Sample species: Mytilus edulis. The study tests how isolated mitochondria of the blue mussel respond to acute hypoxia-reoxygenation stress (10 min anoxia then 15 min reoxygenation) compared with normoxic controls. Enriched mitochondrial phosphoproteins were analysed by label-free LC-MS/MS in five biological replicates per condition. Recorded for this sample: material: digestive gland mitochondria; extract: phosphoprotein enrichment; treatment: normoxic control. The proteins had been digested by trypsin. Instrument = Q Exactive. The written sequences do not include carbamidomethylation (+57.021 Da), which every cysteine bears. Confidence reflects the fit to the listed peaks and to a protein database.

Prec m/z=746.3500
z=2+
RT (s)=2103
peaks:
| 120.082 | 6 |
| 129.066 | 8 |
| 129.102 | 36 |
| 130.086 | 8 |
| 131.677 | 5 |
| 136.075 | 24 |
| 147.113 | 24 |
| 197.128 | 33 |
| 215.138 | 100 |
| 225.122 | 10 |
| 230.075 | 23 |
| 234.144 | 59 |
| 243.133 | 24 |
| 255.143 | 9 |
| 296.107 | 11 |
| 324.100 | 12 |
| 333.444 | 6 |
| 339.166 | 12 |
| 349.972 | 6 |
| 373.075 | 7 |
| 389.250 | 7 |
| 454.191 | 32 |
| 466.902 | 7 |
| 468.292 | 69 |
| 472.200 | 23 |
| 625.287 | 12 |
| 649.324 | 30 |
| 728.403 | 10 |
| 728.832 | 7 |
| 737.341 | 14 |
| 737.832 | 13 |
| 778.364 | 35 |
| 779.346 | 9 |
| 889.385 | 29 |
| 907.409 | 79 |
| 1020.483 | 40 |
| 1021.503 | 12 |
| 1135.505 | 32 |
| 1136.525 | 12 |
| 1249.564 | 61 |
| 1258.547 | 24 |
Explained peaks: 129.102 [y1-H2O] | 130.086 [y1-NH3] | 147.113 [y1] | 215.138 [a2] | 225.122 [b2-H2O] | 230.075 [int(ND)] | 234.144 [y2] | 243.133 [b2] | 339.166 [b3-H2O] | 454.191 [b4-H2O] | 472.200 [b4] | 625.287 [y11^2+] | 649.324 [y6] | 737.341 [p-H2O^2+] | 737.832 [p-NH3^2+] | 778.364 [y7] | 889.385 [y8-H2O] | 907.409 [y8] | 1020.483 [y9] | 1135.505 [y10] | 1249.564 [y11] | 1258.547 [b11]
Best hit: EINDIEEGRSDSK, probability 0.99
Mods: none
Formula: C59H98N18O27
Calculated mass: 1490.6849 Da
Matched intensity: 74%
Backbone bonds with an ion: 8 of 12
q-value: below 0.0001
Taxon: Mytilus edulis
Observed mass: 1490.685 Da
Order taken from the database: E1-I2, G8-D11